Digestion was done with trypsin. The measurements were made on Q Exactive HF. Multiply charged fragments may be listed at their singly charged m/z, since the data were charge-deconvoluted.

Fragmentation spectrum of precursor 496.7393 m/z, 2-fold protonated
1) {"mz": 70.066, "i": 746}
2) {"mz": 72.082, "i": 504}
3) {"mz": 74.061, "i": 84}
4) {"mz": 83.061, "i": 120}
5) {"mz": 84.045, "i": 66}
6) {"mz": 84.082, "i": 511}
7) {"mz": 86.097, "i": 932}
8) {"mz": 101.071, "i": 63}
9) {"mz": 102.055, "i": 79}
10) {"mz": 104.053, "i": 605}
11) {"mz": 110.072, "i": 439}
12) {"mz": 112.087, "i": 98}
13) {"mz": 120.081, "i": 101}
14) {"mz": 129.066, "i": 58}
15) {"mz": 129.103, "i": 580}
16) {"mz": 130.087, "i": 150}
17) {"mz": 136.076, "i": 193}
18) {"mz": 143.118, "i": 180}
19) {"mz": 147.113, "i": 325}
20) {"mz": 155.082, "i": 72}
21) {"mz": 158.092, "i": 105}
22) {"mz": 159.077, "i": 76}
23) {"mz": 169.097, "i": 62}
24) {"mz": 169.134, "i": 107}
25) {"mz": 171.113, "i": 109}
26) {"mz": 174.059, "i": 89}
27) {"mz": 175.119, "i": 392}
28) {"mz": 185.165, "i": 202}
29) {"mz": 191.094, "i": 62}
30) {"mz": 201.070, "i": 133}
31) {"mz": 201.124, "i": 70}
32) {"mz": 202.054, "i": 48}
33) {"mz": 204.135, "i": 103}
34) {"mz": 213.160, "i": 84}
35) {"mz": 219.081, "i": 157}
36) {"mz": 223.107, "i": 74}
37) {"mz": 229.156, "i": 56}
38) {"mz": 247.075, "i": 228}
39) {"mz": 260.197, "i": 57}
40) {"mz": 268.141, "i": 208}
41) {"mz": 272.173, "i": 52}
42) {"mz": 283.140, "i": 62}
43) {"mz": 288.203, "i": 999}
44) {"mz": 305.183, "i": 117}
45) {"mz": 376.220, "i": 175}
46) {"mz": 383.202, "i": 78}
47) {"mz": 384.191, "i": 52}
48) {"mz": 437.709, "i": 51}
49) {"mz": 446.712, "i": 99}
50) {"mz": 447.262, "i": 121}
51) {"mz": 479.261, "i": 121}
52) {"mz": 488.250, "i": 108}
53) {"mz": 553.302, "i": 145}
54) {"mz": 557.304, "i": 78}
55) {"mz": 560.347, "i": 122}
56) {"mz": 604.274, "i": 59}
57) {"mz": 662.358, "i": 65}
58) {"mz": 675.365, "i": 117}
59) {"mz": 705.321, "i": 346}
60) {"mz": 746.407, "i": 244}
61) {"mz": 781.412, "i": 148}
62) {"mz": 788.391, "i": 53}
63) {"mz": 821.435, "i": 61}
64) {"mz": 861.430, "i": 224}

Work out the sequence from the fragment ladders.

The precursor at m/z 496.7393 with charge 2+ has a neutral mass of 991.464 Da.

y-ion series, C-terminus onward, starting at 19.018 (water plus a proton):
y1 147.113: +128.095 = K
y3 305.183: +158.070 = tentatively A + S, or G + T, order unknown
y4 376.220: +71.037 = A
y5 447.262: +71.042 = A
y6 560.347: +113.085 = L/I
y7 675.365: +115.018 = D
y8 746.407: +71.042 = A
y9 861.430: +115.023 = D
MH+ exceeds the last y ion by 131.04, corresponding to M

Combined: MDADLAA[158.070]K. These steps give only the mass of each gap. L is written for L/I.

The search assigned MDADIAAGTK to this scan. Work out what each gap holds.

Gap 158.070 -> GT (158.069)
Its calculated mass is 991.464 Da, and the precursor gives 991.464.

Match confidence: 99%
Annotated peaks:
- 74.061: imm(T)
- 84.082: imm(K-17)
- 86.097: imm(L/I)
- 104.053: imm(M)
- 129.103: y1-18
- 130.087: y1-17
- 147.113: y1
- 219.081: a2
- 247.075: b2
- 305.183: y3
- 376.220: y4
- 447.262: y5
- 560.347: y6
- 675.365: y7
- 746.407: y8
- 861.430: y9